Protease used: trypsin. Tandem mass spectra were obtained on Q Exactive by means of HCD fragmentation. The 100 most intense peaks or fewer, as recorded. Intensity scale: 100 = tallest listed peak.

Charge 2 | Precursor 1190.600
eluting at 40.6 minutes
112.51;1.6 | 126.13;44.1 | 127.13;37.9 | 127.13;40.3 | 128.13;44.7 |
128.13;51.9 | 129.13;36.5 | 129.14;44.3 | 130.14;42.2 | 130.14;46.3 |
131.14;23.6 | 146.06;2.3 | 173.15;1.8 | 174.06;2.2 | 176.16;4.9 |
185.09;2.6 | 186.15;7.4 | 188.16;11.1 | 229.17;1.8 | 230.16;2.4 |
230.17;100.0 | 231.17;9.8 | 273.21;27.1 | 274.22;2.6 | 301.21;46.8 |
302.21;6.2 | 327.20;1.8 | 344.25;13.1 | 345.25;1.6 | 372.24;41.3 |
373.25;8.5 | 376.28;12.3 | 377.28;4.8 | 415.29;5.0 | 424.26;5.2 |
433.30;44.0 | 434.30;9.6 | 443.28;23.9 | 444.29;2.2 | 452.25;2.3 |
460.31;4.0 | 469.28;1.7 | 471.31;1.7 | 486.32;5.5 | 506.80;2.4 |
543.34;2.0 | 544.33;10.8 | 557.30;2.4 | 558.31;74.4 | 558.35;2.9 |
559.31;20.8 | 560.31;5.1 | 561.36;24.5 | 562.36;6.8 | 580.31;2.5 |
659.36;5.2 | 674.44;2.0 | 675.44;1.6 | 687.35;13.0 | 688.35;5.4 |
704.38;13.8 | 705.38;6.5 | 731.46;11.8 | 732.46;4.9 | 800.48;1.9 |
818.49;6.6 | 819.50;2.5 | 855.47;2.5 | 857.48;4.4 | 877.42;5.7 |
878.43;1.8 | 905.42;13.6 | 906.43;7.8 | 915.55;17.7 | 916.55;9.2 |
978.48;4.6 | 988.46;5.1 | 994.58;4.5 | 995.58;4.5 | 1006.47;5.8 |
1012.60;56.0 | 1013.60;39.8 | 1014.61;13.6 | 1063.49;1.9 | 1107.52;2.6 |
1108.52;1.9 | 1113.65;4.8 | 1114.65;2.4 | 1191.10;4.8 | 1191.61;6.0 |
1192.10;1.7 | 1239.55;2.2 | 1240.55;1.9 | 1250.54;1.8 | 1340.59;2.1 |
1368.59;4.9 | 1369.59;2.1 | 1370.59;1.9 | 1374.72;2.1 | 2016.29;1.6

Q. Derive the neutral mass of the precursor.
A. In daltons, 2379.185, from (m/z − 1.00728) × 2.

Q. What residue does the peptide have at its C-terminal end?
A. K (lysine).

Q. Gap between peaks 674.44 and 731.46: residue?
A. They sit 57.02 apart, and that matches glycine (G) (residue mass 57.02).

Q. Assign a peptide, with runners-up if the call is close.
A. [TMT6plex]-AAADEW[Dioxidation]TTC[Carbamidomethyl]TPPSGLQGK[TMT6plex]
Probability correct: 0.90

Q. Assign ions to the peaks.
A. 126.13: tag reporter | 127.13: tag reporter | 127.13: tag reporter | 128.13: tag reporter | 128.13: tag reporter | 129.13: tag reporter | 129.14: tag reporter | 130.14: tag reporter | 130.14: tag reporter | 131.14: tag reporter | 185.09: internal PS | 230.17: whole tag | 231.17: whole tag+i | 273.21: a1 | 274.22: a1+i | 301.21: b1 | 302.21: b1+i | 344.25: a2 | 345.25: a2+i | 372.24: b2 | 373.25: b2+i | 376.28: y1 | 377.28: y1+i | 415.29: a3 | 433.30: y2 | 434.30: y2+i | 443.28: b3 | 444.29: b3+i | 452.25: internal PPSGL | 544.33: y3-NH3 | 558.31: b4 | 559.31: b4+i | 560.31: b4+2i | 561.36: y3 | 562.36: y3+i | 580.31: internal PPSGLQ | 659.36: a5 | 674.44: y4 | 675.44: y4+i | 687.35: b5 | 688.35: b5+i | 731.46: y5 | 732.46: y5+i | 800.48: y6-H2O | 818.49: y6 | 819.50: y6+i | 877.42: a6 | 878.43: a6+i | 905.42: b6 | 906.43: b6+i | 915.55: y7 | 916.55: y7+i | 978.48: a7 | 988.46: b7-H2O | 994.58: y8-H2O | 995.58: y8-NH3 | 1006.47: b7 | 1012.60: y8 | 1013.60: y8+i | 1014.61: y8+2i | 1107.52: b8 | 1108.52: b8+i | 1113.65: y9 | 1114.65: y9+i | 1340.59: a10 | 1368.59: b10 | 1369.59: b10+i | 1370.59: b10+2i | 1374.72: y11

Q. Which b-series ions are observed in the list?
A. b1, b2, b3, b4, b5, b6, b7, b8 and b10.

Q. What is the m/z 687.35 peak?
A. m/z 687.35: b5, the first 5 residues (AAADE), charge 1+.